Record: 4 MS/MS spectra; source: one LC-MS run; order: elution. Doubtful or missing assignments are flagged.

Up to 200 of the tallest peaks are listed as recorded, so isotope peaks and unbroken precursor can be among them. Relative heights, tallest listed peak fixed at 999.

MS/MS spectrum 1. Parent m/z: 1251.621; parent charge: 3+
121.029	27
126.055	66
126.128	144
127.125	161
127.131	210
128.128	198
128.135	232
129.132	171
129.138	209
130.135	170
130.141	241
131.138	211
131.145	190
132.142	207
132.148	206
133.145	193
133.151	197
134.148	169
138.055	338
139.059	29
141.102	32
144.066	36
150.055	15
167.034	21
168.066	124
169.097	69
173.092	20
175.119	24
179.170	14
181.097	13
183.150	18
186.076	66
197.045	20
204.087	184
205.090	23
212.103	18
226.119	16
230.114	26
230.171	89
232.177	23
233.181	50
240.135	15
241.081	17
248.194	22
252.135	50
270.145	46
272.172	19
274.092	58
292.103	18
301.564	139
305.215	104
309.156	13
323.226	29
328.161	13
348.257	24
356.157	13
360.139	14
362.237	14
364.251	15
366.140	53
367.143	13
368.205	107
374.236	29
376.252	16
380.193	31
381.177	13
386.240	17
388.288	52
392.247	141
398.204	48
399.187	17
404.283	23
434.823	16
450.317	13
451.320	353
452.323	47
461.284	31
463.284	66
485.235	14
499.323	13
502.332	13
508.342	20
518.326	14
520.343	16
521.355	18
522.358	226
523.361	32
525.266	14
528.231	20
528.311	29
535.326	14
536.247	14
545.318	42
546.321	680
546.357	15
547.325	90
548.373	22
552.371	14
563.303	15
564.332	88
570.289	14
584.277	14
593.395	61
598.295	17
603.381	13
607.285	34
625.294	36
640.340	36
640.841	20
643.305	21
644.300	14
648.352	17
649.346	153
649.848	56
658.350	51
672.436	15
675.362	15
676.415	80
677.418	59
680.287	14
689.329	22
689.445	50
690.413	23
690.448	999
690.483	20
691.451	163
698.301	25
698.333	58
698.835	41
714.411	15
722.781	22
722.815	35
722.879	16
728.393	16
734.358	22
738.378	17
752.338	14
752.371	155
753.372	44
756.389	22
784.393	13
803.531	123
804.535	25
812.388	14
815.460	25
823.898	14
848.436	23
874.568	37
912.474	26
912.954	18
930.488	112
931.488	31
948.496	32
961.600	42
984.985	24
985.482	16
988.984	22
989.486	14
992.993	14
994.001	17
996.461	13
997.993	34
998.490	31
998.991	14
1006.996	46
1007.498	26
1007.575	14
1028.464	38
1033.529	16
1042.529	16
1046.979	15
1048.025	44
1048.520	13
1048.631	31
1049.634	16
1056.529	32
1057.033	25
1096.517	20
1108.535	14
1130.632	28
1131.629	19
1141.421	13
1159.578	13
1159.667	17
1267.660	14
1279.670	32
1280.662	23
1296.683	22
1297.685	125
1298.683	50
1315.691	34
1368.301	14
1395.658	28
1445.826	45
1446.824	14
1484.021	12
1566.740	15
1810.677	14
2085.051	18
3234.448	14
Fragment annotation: 451.320 y1, 522.358 y2, 593.395 y3, 690.448 y4, 803.531 y5, 874.568 y6, 961.600 y7, 1048.631 y8, 1445.826 y12, 392.247 b1, 463.284 b2, 564.332 b3, 948.496 b7, 672.436 y4-H2O, 1159.667 y9-NH3, 546.321 b3-H2O, 714.411 b5-H2O, 815.460 b6-H2O, 930.488 b7-H2O, 1315.691 b11-H3PO4, 1395.658 b11-H2O, 658.350 b11-H3PO4++, 698.333 b11-H2O++, 364.251 a1, 141.102 internal-PA-CO, 169.097 internal-PA, 173.092 internal-AT, 212.103 internal-TQ-H2O, 230.114 internal-TQ, 240.135 internal-PAA, 252.135 internal-ATP-H2O, 270.145 internal-ATP, 360.139 internal-TEE, 398.204 internal-PATQ, 399.187 internal-PATE, 485.235 internal-PATQS, 528.231 internal-PATEE, 598.295 internal-PATDGR, 305.215 intact tag, 126.128 reporter, 127.125 reporter, 127.131 reporter, 128.128 reporter, 128.135 reporter, 129.132 reporter, 129.138 reporter, 130.135 reporter, 130.141 reporter, 131.138 reporter, 131.145 reporter, 132.142 reporter, 132.148 reporter, 133.145 reporter, 133.151 reporter, 134.148 reporter, 452.323 y1 isotope, 523.361 y2 isotope, 547.325 b3-H2O isotope, 691.451 y4 isotope, 698.835 b11-H2O++ isotope, 804.535 y5 isotope, 931.488 b7-H2O isotope, 1049.634 y8 isotope, 1446.824 y12 isotope
Best hit: (tmtpro)-SATPATDGRAT(ph)PATEES(ph)TVPATQSSALPAAK(tmtpro) - outside chance, 15%; (tmtpro)-SAT(ph)PATDGRATPATEES(ph)TVPATQSSALPAAK(tmtpro) - outside chance, 15%; (tmtpro)-SATPAT(ph)DGRATPATEES(ph)TVPATQSSALPAAK(tmtpro) - outside chance, 10%; (tmtpro)-SATPATDGRAT(ph)PATEEST(ph)VPATQSSALPAAK(tmtpro) - outside chance, 10%
Same sequence; the site is what is uncertain.
Precursor neutral mass: 3751.841 Da

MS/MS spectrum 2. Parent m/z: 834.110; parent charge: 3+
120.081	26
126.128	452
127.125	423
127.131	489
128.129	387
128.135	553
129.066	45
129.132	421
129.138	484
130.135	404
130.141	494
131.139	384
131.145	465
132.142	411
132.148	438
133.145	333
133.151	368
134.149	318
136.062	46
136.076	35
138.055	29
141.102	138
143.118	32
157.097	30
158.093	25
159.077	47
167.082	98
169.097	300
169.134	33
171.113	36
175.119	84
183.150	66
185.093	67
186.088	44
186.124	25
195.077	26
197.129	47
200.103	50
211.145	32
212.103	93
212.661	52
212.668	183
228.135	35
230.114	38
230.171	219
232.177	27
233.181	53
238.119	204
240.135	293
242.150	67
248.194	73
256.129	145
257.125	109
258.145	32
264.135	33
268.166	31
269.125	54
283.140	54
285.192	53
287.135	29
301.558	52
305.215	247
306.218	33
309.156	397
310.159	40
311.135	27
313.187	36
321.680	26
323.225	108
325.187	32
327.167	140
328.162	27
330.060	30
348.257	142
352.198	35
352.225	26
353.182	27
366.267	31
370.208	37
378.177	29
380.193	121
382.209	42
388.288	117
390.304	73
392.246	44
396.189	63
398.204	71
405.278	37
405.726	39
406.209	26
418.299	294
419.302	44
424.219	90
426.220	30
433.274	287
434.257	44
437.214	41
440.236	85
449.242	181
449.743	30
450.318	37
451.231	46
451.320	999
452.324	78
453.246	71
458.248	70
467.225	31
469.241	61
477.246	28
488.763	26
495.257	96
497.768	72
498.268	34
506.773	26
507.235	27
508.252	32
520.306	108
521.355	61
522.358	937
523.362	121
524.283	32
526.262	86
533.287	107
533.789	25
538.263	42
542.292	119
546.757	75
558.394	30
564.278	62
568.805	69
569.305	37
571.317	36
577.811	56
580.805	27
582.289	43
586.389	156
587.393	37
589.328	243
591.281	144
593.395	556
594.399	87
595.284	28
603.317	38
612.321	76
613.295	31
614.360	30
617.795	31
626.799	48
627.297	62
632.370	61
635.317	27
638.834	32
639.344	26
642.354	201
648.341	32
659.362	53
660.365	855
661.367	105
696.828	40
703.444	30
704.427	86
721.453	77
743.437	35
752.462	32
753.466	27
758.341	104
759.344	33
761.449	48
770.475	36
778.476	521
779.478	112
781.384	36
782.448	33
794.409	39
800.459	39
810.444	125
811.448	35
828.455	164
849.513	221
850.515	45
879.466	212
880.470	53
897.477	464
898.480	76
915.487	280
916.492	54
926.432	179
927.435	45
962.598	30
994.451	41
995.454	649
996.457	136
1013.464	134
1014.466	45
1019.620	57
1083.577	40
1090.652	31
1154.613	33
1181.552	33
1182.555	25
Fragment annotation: 451.320 y1, 522.358 y2, 593.395 y3, 721.453 y4, 778.476 y5, 849.513 y6, 962.598 y7, 1019.620 y8, 1090.652 y9, 433.274 b1, 520.306 b2, 758.341 b4, 926.432 b6, 1013.464 b7, 1181.552 b9, 703.444 y4-H2O, 704.427 y4-NH3, 761.449 y5-NH3, 589.328 b3-H3PO4, 660.365 b4-H3PO4, 828.455 b6-H3PO4, 915.487 b7-H3PO4, 995.454 b7-H2O, 1083.577 b9-H3PO4, 1154.613 b10-H3PO4, 405.278 a1, 129.066 internal-AG, 141.102 internal-AP-CO, 143.118 internal-GL-CO, 157.097 internal-SP-CO, 158.093 internal-GQ-CO, 159.077 internal-AS, 167.082 internal-SP-H2O, 169.097 internal-AP, 171.113 internal-GL, 185.093 internal-SP, 186.088 internal-GQ, 200.103 internal-QA, 212.103 internal-AAS-H2O, 230.114 internal-AAS, 238.119 internal-PAS-H2O, 240.135 internal-APA, 242.150 internal-AGL, 256.129 internal-PAS, 257.125 internal-AGQ, 287.135 internal-SAAG, 313.187 internal-AAGL, 327.167 internal-APAS, 328.162 internal-AGQA, 353.182 internal-PASP, 370.208 internal-LAGQ, 398.204 internal-PAASA, 424.219 internal-PASPA, 469.241 internal-PAASAA, 495.257 internal-PASPAA, 305.215 intact tag, 126.128 reporter, 127.125 reporter, 127.131 reporter, 128.129 reporter, 128.135 reporter, 129.132 reporter, 129.138 reporter, 130.135 reporter, 130.141 reporter, 131.139 reporter, 131.145 reporter, 132.142 reporter, 132.148 reporter, 133.145 reporter, 133.151 reporter, 134.149 reporter, 306.218 intact tag isotope, 452.324 y1 isotope, 523.362 y2 isotope, 594.399 y3 isotope, 661.367 b4-H3PO4 isotope, 759.344 b4 isotope, 779.478 y5 isotope, 850.515 y6 isotope, 916.492 b7-H3PO4 isotope, 927.435 b6 isotope, 996.457 b7-H2O isotope, 1014.466 b7 isotope, 1182.555 b9 isotope
Best hit: (tmtpro)-QSS(ph)APASPAASAAGLAGQAAK(tmtpro) - probable, 95%
Mods: a TMTpro tag on the N-terminus, phosphorylation on S3 and a TMTpro tag on K21 | Protein: Calcium/calmodulin-dependent protein kinase II gamma (Camk2g, A0A286YCW8) | Precursor neutral mass: 2499.308 Da

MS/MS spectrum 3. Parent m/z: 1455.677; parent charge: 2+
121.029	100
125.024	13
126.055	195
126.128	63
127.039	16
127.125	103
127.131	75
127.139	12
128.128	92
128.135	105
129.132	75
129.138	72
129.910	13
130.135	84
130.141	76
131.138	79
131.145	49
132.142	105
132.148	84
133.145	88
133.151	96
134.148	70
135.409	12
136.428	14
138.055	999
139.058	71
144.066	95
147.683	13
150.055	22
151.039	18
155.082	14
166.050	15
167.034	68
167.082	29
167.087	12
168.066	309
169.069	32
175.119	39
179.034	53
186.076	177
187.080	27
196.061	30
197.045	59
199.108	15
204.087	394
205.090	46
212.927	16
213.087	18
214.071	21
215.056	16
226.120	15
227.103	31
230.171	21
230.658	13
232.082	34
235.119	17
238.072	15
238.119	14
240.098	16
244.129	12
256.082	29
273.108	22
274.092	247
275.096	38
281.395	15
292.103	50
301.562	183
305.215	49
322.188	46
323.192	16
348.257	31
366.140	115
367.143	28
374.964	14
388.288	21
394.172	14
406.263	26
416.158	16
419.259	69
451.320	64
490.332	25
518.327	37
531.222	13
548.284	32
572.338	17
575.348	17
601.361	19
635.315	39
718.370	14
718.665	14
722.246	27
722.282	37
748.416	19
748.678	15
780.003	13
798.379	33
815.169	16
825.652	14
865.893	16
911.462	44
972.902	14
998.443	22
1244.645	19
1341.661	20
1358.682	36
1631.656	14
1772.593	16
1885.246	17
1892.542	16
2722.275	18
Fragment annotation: 175.119 y1, 322.188 y2, 548.284 y4, 635.315 y5, 798.379 y6, 911.462 y7, 1244.645 y10, 1358.682 y11, 419.259 b1, 518.327 b2, 748.416 b4, 1341.661 y11-NH3, 601.361 b3-H2O, 490.332 a2, 305.215 intact tag, 126.128 reporter, 127.125 reporter, 127.131 reporter, 127.139 reporter, 128.128 reporter, 128.135 reporter, 129.132 reporter, 129.138 reporter, 130.135 reporter, 130.141 reporter, 131.138 reporter, 131.145 reporter, 132.142 reporter, 132.148 reporter, 133.145 reporter, 133.151 reporter, 134.148 reporter, 323.192 y2 isotope
Best hit: (tmtpro)-NVTES(ph)SSFSGGDNPHVLYSPEFR - outside chance, 35%; (tmtpro)-NVTESS(ph)SFSGGDNPHVLYSPEFR - outside chance, 20%; (tmtpro)-NVTESSS(ph)FSGGDNPHVLYSPEFR - outside chance, 20%; (tmtpro)-NVTESSSFS(ph)GGDNPHVLYSPEFR - outside chance, 15%
Same sequence; the site is what is uncertain.
Protein: Myelin-associated glycoprotein (Mag, P20917) | Precursor neutral mass: 2909.339 Da

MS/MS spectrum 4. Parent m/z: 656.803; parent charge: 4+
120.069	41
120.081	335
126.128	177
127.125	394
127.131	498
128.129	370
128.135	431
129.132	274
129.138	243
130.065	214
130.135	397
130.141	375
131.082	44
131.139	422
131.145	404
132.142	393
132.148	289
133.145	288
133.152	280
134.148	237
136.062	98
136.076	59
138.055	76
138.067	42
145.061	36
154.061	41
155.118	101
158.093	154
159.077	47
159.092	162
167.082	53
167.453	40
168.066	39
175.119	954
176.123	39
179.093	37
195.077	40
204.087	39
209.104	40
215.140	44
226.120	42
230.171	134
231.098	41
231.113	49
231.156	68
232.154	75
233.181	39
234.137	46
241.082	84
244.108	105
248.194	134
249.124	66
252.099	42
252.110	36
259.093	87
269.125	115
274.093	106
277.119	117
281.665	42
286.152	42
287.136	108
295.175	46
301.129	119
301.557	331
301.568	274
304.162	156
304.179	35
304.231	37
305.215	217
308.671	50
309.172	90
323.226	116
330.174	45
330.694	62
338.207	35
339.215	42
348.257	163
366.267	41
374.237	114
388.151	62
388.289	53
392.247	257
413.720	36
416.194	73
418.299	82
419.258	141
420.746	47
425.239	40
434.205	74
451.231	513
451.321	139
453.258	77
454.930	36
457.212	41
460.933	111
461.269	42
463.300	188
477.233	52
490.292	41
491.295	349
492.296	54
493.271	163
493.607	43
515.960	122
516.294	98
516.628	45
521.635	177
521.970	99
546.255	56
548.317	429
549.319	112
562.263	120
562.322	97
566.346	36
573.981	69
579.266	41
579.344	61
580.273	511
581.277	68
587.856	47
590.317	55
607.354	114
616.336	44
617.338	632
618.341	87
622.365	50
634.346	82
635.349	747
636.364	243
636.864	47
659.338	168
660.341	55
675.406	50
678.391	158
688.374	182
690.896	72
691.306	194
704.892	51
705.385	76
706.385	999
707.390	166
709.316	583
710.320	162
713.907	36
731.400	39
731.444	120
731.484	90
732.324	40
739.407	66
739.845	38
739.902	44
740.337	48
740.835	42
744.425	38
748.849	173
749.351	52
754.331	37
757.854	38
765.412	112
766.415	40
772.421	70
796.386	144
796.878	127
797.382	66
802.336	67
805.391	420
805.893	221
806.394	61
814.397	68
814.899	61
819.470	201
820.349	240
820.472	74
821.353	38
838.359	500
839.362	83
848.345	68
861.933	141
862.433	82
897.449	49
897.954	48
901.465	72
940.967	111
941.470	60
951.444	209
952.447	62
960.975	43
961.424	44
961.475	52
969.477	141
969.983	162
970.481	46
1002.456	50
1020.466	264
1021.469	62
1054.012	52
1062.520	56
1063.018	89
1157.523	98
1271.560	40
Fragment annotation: 175.119 y1, 304.162 y2, 451.231 y3, 226.120 y3++, 580.273 y4, 709.316 y5, 838.359 y6, 951.444 y7, 491.295 b1, 548.317 b2, 635.349 b3, 706.385 b4, 819.470 b5, 158.093 y1-NH3, 286.152 y2-H2O, 287.136 y2-NH3, 434.205 y3-NH3, 562.263 y4-H2O, 691.306 y5-H2O, 820.349 y6-H2O, 1020.466 y8-H3PO4, 1157.523 y9-H3PO4, 579.266 y9-H3PO4++, 1271.560 y10-H3PO4, 617.338 b3-H2O, 688.374 b4-H2O, 579.344 b8-H3PO4++, 636.364 b9-H3PO4++, 704.892 b10-H3PO4++, 463.300 a1, 607.354 a3, 678.391 a4, 131.082 internal-SA-CO, 145.061 internal-GS, 159.077 internal-SA, 231.098 internal-EE-CO, 241.082 internal-EE-H2O, 249.124 internal-EF-CO, 252.110 internal-NH, 259.093 internal-EE, 277.119 internal-EF, 120.081 imm. F, 159.092 imm. W, 305.215 intact tag, 126.128 reporter, 127.125 reporter, 127.131 reporter, 128.129 reporter, 128.135 reporter, 129.132 reporter, 129.138 reporter, 130.135 reporter, 130.141 reporter, 131.139 reporter, 131.145 reporter, 132.142 reporter, 132.148 reporter, 133.145 reporter, 133.152 reporter, 134.148 reporter, 176.123 y1 isotope, 492.296 b1 isotope, 549.319 b2 isotope, 581.277 y4 isotope, 618.341 b3-H2O isotope, 636.864 b9-H3PO4++ isotope, 707.390 b4 isotope, 710.320 y5 isotope, 820.472 b5 isotope, 821.353 y6-H2O isotope, 839.362 y6 isotope, 952.447 y7 isotope, 1021.469 y8-H3PO4 isotope
Best hit: (tmtpro)-WGSALLS(ph)RNHS(ph)LEEEFER - secure, 99%
Mods: a TMTpro tag on the N-terminus, phosphorylation on S7 and phosphorylation on S11 | Protein: PEX5-related protein (Pex5l, Q8C437) | Precursor neutral mass: 2623.183 Da

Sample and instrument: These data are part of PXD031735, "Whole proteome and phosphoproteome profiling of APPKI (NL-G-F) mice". Source species: Mus musculus. Experimental condition: material: brain. The enzyme used for digestion was trypsin. MS2 spectra: HCD, acquired on Q Exactive HF.